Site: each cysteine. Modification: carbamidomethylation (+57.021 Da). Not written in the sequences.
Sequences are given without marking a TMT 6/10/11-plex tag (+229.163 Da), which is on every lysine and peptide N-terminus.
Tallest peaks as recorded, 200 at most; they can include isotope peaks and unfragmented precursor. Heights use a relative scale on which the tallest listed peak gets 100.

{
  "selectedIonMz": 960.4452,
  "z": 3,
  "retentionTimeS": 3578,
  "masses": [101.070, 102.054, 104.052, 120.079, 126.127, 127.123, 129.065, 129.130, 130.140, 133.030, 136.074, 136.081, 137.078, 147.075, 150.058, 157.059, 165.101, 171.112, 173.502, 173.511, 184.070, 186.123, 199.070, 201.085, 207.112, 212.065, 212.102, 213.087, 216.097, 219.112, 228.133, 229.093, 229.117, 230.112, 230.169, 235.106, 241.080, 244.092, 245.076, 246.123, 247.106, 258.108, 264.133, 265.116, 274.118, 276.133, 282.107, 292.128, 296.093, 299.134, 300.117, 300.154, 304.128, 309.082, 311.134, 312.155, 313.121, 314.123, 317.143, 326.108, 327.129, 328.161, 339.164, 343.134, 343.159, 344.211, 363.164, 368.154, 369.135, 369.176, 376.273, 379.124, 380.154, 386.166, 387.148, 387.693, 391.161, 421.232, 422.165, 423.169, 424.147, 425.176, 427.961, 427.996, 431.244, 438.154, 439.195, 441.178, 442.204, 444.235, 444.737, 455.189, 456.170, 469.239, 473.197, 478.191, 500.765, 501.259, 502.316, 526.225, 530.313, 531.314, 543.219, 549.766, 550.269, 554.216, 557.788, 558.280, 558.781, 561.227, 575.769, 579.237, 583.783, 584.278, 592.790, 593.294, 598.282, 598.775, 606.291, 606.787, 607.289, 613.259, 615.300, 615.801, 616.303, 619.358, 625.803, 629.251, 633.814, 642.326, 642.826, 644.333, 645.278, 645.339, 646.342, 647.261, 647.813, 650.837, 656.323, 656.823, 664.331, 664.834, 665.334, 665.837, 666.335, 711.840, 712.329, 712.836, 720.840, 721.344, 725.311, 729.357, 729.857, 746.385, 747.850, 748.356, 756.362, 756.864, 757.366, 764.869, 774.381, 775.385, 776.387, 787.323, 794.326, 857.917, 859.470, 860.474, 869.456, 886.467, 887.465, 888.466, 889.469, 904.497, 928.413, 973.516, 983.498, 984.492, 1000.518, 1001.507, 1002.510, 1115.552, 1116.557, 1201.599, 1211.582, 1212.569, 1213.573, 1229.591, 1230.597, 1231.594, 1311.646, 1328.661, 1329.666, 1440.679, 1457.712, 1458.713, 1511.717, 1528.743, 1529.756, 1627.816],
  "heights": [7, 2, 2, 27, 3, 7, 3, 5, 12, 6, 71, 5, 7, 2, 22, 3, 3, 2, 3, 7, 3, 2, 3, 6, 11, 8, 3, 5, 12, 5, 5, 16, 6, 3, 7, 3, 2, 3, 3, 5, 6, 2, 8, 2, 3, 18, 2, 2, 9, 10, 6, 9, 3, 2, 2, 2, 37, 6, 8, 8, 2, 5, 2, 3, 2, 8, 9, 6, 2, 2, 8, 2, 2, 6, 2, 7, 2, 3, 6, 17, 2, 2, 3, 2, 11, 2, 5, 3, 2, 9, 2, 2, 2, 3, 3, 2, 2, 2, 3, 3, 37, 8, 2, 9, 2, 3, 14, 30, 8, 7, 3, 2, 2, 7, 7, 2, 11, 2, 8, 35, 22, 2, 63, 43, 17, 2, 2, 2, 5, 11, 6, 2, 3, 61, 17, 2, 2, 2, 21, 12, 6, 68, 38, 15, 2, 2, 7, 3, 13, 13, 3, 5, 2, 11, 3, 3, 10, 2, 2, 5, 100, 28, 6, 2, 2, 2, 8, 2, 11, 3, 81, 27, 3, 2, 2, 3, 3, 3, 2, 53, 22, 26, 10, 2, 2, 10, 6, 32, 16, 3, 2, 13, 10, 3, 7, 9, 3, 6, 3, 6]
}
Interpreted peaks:
| m/z | ion |
|---|---|
| 101.070 | immonium Q |
| 102.054 | immonium E |
| 104.052 | immonium M |
| 120.079 | immonium F |
| 126.127 | tag reporter |
| 127.123 | tag reporter |
| 129.130 | tag reporter |
| 130.140 | tag reporter |
| 136.074 | immonium Y |
| 137.078 | immonium Y 13C |
| 150.058 | y1+ |
| 171.112 | int. AV |
| 201.085 | int. EA |
| 207.112 | int. SF-CO |
| 212.102 | int. QT-H2O |
| 216.097 | int. SQ |
| 228.133 | int. LN |
| 229.093 | int. NN |
| 229.117 | int. VE |
| 230.112 | int. QT |
| 230.169 | whole tag |
| 235.106 | int. SF |
| 245.076 | int. DE |
| 264.133 | int. QY-CO |
| 276.133 | int. FQ |
| 292.128 | int. QY |
| 299.134 | int. SQT-H2O |
| 300.154 | int. VEA |
| 313.121 | y2+ |
| 314.123 | y2+ 13C |
| 317.143 | int. SQT |
| 328.161 | int. NNV |
| 343.134 | int. NNN |
| 343.159 | int. NVE |
| 344.211 | b1+ |
| 363.164 | int. SFQ |
| 423.169 | y3-H2O+ |
| 431.244 | b2+ |
| 439.195 | int. FQY |
| 441.178 | y3+ |
| 442.204 | int. NNNV |
| 502.316 | a3+ |
| 526.225 | int. SFQY |
| 530.313 | b3+ |
| 531.314 | b3+ 13C |
| 645.339 | b4+ |
| 646.342 | b4+ 13C |
| 746.385 | a5+ |
| 774.381 | b5+ |
| 775.385 | b5+ 13C |
| 776.387 | b5+ 13C2 |
| 859.470 | a6+ |
| 860.474 | a6+ 13C |
| 869.456 | b6-H2O+ |
| 887.465 | b6+ |
| 888.466 | b6+ 13C |
| 889.469 | b6+ 13C2 |
| 973.516 | a7+ |
| 983.498 | b7-H2O+ |
| 1001.507 | b7+ |
| 1002.510 | b7+ 13C |
| 1115.552 | b8+ |
| 1116.557 | b8+ 13C |
| 1201.599 | a9+ |
| 1211.582 | b9-H2O+ |
| 1212.569 | b9-NH3+ |
| 1213.573 | b9-NH3+ 13C |
| 1229.591 | b9+ |
| 1230.597 | b9+ 13C |
| 1231.594 | b9+ 13C2 |
| 1311.646 | b10-NH3+ |
| 1328.661 | b10+ |
| 1329.666 | b10+ 13C |
| 1440.679 | b11-NH3+ |
| 1457.712 | b11+ |
| 1458.713 | b11+ 13C |
| 1511.717 | b12-NH3+ |
| 1528.743 | b12+ |
| 1529.756 | b12+ 13C |
| 1627.816 | b13+ |
Shortlist:
1. NSVDELNNNVEAVSQTSSSSFQYM (99%)
Modifications: only the fixed ones | Elemental formula: C117[13C]4H188N31[15N]O47S | Monoisotopic mass: 2878.3130 Da | Precursor mass error: +0.3 ppm | Matched intensity: 57% | Bond coverage: 16 of 23 | Protein's organism: Homo sapiens | Neutral mass: 2878.314 Da

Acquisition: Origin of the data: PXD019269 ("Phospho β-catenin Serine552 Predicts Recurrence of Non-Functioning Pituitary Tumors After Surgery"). The specimen is from Homo sapiens. The peptides come from proteins digested with trypsin. For these measurements the instrument was LTQ Orbitrap and fragmentation was done by HCD.